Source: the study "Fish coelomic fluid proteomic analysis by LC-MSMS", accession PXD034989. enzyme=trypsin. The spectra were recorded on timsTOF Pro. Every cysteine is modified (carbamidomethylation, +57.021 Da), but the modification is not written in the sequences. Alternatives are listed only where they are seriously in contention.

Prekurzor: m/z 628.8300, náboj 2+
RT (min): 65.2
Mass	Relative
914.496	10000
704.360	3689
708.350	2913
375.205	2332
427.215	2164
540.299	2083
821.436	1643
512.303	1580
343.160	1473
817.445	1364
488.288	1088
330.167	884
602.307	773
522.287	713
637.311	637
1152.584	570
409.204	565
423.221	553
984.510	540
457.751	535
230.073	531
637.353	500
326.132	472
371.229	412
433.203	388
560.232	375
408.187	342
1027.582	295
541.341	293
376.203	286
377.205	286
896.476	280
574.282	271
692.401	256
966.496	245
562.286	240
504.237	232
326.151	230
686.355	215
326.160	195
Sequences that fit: {"NDLPITDLPMK": "99%"}
Mods: none
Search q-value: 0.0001
Neutral mass: 1255.645 Da
Order not fixed by the main ion series: N1-D2, T6-D7, P9-K11
Peaks accounted for: 230.073 [b2]; 326.132 [b3-17]; 330.167 [int. ITD]; 343.160 [b3]; 375.205 [y3]; 427.215 [int. PITD]; 457.751 [y8^2+]; 488.288 [y4]; 540.299 [int. PITDL]; 637.311 [b6-17]; 637.353 [int. PITDLP]; 686.355 [y6-18]; 704.360 [y6]; 817.445 [y7]; 914.496 [y8]; 1027.582 [y9]